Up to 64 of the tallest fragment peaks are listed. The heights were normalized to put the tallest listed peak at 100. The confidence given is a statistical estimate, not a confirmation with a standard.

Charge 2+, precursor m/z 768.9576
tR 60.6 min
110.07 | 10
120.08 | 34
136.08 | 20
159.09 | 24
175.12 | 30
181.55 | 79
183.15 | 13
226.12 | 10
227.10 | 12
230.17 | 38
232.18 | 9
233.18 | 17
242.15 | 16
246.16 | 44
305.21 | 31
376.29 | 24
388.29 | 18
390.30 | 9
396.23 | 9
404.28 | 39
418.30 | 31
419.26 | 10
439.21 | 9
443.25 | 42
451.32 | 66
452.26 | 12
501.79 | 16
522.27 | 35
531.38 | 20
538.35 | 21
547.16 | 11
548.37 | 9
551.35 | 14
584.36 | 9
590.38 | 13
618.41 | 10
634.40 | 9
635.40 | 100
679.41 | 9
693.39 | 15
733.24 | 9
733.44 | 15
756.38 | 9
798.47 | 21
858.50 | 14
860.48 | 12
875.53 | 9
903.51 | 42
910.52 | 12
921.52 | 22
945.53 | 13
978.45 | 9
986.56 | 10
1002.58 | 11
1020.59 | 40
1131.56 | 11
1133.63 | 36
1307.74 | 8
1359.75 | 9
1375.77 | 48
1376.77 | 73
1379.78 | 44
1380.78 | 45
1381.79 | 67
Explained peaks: y1 +R 175.12 | y2 +A 246.16 | y8 858.50 | y9 +Q 986.56 | y10 +F 1133.63 | b1 +[TMTpro]-V 404.28 | b2 +F 551.35 | b3 +Q 679.41 | a1 376.29 | imm(F) 120.08 | tag ion 305.21
Interpretation: [TMTpro]-VFQGLSLLEAR
Match confidence: almost certain, 99%
PTMs: a TMTpro tag on the N-terminus
Elemental formula: C64[13C]7H118N16[15N]2O19
Calculated mass: 1535.8996 Da
Matched intensity: 19%
Cleavages seen: 5 of 10
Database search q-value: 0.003

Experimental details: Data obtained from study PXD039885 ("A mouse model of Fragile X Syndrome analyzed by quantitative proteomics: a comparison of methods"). In terms of species, the sample is from Mus musculus. Sample details: material: cerebellum; tmt mix: wild type and Fmr1 knockout. Proteolysis: trypsin. Fragmentation: HCD; instrument: Orbitrap Eclipse.